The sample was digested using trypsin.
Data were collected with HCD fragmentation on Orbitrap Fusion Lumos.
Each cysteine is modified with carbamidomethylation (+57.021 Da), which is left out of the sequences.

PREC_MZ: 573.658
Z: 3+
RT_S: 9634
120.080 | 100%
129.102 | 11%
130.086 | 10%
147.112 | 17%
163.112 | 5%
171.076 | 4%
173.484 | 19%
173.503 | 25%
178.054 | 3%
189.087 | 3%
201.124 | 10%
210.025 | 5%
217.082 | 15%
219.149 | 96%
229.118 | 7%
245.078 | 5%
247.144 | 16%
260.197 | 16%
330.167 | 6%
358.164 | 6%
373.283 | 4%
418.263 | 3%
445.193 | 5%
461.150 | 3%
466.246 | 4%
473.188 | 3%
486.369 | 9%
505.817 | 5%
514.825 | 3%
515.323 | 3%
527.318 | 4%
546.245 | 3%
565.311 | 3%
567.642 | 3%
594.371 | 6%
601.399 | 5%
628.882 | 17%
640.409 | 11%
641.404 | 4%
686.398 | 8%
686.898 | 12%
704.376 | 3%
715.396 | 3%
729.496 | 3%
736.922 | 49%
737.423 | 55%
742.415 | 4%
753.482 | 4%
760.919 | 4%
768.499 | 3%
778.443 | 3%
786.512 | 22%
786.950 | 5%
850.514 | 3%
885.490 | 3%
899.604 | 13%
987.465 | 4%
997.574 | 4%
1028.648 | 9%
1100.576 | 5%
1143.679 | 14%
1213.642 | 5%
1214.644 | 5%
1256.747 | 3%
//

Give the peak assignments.
immonium F = 120.080, y1-H2O = 129.102, y1-NH3 = 130.086, y1 = 147.112, internal-TD-CO = 189.087, internal-VT = 201.124, internal-TD = 217.082, a2 = 219.149, internal-DI = 229.118, internal-DE = 245.078, b2 = 247.144, y2 = 260.197, internal-TDI = 330.167, internal-IDE = 358.164, y3 = 373.283, internal-TDID = 445.193, internal-DIDE = 473.188, y4 = 486.369, y9-H2O++ = 505.817, y9++ = 514.825, y9++ iso1 = 515.323, y5 = 601.399, y11++ = 628.882, y12++ = 686.398, y12++ iso1 = 686.898, y6 = 729.496, y13++ = 736.922, y13++ iso1 = 737.423, y7-H2O = 768.499, y7 = 786.512, b14++ = 786.950, y8 = 899.604, y9 = 1028.648, b10-H2O = 1100.576, y10 = 1143.679, y11 = 1256.747

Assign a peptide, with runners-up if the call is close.
FVTDIDELGKDLLLK
Reliability: confident